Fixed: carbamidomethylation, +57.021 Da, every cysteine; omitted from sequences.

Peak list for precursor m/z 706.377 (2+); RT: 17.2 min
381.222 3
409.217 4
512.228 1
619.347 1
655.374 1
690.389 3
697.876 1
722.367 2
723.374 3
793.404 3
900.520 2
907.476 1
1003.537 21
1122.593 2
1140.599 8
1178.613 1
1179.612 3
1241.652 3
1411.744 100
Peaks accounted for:
512.228 y4
722.367 y6
793.404 y7
1003.537 y9
1140.599 y10
1241.652 y11
409.217 b4
619.347 b6
690.389 b7
900.520 b9
1178.613 b11
1122.593 y10-H2O
381.222 a4
1411.744 precursor
655.374 internal PIAPLY
Candidates, best first:
#1 AVTHPIAPLYDSK: 99%
Modifications: none
Chemical formula: C65H102N16O19
Theoretical neutral mass: 1410.7507 Da
Backbone bonds with an ion: 7 of 12
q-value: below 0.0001
Protein match: Mitochondrial Rho GTPase (PDIGIT_LOCUS4834, A0A9W4U906)
Residues: 166-178
Observed mass: 1410.739 Da
Order not fixed by the main ion series: A1-V2, P5-I6, P8-L9, Y10-D11, S12-K13

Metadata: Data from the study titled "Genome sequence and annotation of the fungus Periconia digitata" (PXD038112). Material from Periconia digitata was analysed. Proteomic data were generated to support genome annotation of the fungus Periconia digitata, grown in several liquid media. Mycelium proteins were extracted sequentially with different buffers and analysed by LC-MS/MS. Sample details: strain: Y3 (CNCM I-4278); material: mycelium. Cleaved with trypsin. Recorded on timsTOF Pro.